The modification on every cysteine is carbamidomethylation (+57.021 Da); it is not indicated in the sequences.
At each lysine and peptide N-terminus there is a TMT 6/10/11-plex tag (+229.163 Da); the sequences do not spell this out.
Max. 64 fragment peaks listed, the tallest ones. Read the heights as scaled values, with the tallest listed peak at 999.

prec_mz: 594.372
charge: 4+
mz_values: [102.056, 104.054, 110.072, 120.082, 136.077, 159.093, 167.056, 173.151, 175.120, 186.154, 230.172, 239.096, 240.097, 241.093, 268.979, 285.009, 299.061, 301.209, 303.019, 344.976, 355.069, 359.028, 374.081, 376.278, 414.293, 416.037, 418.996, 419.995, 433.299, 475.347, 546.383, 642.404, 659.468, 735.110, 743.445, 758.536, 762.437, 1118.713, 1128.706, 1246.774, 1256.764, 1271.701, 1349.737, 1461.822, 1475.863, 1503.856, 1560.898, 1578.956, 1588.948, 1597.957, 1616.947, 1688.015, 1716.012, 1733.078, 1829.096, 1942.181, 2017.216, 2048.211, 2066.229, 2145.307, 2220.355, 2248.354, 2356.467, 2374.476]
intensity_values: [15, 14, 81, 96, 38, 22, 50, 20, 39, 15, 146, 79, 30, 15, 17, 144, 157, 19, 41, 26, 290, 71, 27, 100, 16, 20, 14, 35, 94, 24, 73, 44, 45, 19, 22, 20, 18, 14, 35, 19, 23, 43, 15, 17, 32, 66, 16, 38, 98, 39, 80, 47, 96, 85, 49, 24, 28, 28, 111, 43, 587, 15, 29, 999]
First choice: not identified
Precursor neutral mass: 2373.459 Da

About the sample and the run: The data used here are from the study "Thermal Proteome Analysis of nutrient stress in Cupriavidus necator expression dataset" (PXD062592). Sample source (organism): Cupriavidus necator H16. Experimental condition: strain: H16; material: cells. Protease used: trypsin. The instrument was Q Exactive. Processing: isotope clusters collapsed and converted to charge 1; other peaks left as measured.